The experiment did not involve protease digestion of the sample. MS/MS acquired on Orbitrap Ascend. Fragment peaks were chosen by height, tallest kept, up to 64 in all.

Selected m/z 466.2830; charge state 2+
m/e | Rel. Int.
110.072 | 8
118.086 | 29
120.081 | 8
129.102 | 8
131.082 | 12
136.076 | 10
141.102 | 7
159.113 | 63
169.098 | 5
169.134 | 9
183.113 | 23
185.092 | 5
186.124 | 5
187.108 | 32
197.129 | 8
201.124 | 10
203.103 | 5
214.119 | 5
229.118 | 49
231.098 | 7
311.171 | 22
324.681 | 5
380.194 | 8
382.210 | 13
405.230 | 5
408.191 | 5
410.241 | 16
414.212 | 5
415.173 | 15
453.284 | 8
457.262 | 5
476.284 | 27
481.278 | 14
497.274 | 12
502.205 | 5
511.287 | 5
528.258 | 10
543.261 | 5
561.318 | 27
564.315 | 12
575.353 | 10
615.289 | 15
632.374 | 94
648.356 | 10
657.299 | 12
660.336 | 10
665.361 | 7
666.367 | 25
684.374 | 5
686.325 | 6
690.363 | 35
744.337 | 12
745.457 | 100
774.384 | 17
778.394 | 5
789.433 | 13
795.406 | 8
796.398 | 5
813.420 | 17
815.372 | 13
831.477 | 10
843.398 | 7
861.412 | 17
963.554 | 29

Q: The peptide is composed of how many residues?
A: Residues: 9.

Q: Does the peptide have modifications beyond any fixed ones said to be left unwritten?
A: No modification to report.

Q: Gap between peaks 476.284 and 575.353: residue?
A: Measured gap 99.069 versus residue mass 99.068: a match to valine (V).

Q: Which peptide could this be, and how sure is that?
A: SVLGVTVTR 99%

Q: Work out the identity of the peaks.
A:
- y(7), 745.457
- y(6), 632.374
- a(2), 159.113
- b(2), 187.108
- y(4), 476.284
- y(5), 575.353
- b(2)-H2O, 169.098

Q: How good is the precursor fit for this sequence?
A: The error is +1.7 ppm relative to the theoretical m/z of 466.2822.

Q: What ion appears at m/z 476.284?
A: The peak at m/z 476.284 is assigned to y(4), which represents the last 4 residues (TVTR), charge 1+.

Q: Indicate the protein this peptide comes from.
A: Disco-interacting protein 2 homolog C (DIP2C, Q9Y2E4), residues 506 to 514.